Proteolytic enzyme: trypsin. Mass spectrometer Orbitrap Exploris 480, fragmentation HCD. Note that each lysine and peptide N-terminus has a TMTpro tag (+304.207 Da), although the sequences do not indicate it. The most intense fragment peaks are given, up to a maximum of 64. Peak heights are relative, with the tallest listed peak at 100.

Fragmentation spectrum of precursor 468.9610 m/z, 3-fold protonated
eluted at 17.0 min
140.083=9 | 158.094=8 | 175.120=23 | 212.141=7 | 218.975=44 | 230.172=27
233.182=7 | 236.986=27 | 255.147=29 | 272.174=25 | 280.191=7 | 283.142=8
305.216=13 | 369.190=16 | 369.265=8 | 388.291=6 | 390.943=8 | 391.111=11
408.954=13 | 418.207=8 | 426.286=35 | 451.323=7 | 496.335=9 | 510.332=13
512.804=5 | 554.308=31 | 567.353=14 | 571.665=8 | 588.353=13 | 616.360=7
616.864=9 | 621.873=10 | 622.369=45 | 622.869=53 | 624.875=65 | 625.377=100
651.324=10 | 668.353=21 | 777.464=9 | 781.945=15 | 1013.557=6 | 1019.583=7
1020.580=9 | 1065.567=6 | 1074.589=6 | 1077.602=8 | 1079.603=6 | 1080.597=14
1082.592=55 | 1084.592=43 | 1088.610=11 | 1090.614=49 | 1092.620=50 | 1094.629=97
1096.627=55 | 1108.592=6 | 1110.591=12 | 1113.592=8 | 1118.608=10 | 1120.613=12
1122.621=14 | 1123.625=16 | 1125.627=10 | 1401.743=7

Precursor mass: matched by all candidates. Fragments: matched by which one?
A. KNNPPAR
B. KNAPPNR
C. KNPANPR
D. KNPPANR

Pick C, KNPANPR.

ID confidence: confident, 99%
Fragment assignments:
175.120,y1+
272.174,y2+
554.308,y5+
668.353,y6+
369.265,b1++
426.286,b2++
510.332,b4++
567.353,b5++
158.094,y1-NH3+
255.147,y2-NH3+
369.190,y3-NH3+
651.324,y6-NH3+
305.216,intact tag